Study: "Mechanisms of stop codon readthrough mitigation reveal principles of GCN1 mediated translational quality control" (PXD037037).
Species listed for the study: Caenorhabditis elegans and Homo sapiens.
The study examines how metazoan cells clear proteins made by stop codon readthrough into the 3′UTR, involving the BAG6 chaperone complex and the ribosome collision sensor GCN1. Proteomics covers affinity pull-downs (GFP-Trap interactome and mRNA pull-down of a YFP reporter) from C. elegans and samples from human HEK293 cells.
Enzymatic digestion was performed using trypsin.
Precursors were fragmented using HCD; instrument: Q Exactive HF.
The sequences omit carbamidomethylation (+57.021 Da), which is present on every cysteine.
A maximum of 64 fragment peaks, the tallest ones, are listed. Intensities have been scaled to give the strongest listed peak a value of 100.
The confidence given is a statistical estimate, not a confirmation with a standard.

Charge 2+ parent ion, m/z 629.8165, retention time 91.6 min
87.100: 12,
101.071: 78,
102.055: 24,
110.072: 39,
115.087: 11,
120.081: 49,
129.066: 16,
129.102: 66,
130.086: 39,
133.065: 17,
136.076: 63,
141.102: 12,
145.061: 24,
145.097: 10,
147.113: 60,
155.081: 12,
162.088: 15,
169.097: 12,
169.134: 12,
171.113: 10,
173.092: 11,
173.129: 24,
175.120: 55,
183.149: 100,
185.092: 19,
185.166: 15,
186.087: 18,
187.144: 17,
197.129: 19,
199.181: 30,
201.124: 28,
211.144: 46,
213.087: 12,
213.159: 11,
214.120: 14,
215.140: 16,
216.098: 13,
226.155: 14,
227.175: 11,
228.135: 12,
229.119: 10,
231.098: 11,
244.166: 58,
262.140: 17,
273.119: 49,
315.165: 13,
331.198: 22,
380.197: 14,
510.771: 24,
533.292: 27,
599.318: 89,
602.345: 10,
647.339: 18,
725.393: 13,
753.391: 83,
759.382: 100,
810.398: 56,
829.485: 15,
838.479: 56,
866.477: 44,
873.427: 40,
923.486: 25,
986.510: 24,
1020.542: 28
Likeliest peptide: SGQLNPENMLR
How sure: confident
Modified residues: none
Calculated mass: 1257.6136 Da
Precursor mass error: +3.9 ppm
Intensity explained: 23%
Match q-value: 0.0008
Protein: Mitochondrial import inner membrane translocase subunit TIM50 (scpl-4, Q22647)
Order not fixed by the main ion series: S1-G2, P6-E7, N8-L10
Fragment annotation: 175.120 (y1), 533.292 (y4), 759.382 (y6), 380.197 (y6^2), 873.427 (y7), 986.510 (y8), 145.061 (b2), 273.119 (b3), 101.071 (Q immonium), 102.055 (E immonium)